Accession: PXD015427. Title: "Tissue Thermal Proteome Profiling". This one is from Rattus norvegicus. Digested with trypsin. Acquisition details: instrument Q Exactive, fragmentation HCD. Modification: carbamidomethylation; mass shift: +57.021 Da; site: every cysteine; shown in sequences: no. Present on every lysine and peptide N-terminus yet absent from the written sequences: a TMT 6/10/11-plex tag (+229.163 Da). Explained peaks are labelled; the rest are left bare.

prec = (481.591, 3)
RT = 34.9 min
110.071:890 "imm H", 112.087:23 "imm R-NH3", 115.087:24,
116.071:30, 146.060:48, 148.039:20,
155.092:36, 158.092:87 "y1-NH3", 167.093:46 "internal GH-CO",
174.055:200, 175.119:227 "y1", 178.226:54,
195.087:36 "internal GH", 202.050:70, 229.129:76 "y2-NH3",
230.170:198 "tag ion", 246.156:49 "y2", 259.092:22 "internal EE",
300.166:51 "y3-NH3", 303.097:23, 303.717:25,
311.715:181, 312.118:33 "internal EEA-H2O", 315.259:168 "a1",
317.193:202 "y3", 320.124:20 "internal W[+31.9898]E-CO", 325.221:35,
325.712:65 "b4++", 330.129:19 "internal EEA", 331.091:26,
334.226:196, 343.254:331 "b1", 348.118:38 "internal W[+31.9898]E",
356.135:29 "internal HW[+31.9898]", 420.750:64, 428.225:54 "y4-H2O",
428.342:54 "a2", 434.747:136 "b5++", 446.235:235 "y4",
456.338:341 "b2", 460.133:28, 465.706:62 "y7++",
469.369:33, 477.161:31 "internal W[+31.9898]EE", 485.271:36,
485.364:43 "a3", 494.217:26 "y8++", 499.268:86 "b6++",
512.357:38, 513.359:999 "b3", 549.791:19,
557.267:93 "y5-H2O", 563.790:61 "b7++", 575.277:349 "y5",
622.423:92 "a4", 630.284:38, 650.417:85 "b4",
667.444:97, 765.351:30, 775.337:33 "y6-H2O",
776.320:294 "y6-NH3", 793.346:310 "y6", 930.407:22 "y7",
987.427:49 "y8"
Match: LLGHW[+31.9898]EEAAR
Assignment confidence: high
Mods: dioxidation on W5
Monoisotopic mass: 1441.7517 Da
Explained intensity: 82%
Bond coverage: 9 of 9
Taxon: Rattus norvegicus